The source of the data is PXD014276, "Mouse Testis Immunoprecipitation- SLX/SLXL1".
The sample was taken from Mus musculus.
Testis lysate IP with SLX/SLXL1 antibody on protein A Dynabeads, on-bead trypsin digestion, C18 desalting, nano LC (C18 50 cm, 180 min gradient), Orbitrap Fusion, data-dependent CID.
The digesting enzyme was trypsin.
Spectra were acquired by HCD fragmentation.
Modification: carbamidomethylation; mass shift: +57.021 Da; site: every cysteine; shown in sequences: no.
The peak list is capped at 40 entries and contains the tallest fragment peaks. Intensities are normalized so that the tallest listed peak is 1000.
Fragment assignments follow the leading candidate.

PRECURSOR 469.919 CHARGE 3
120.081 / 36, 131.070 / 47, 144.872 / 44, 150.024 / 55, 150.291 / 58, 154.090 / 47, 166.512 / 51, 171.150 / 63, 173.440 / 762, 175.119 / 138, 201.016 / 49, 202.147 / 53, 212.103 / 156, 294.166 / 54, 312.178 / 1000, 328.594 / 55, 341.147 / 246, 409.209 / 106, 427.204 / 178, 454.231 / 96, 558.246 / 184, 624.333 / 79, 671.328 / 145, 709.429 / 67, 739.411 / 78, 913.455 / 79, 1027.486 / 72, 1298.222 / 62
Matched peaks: 175.12 = y1 | 312.18 = y2 | 427.20 = y3 | 558.25 = y4 | 671.33 = y5 | 913.46 = y7 | 624.33 = b6 | 294.17 = y2-H2O | 212.10 = int(PN) | 341.15 = int(PNE) | 454.23 = int(LPNE)
Peptide call: LGLPNELLMN(deam)HR
Assignment confidence: confident
Molecular formula: C61H102N18O18S; Theoretical neutral mass: 1406.7340 Da; Intensity explained: 58%; Cleavages seen: 7 of 11; From protein: X-linked retinitis pigmentosa GTPase regulator (Rpgr, Q9R0X5); Residues: 222-233; Organism: Mus musculus; Measured neutral mass: 1406.735 Da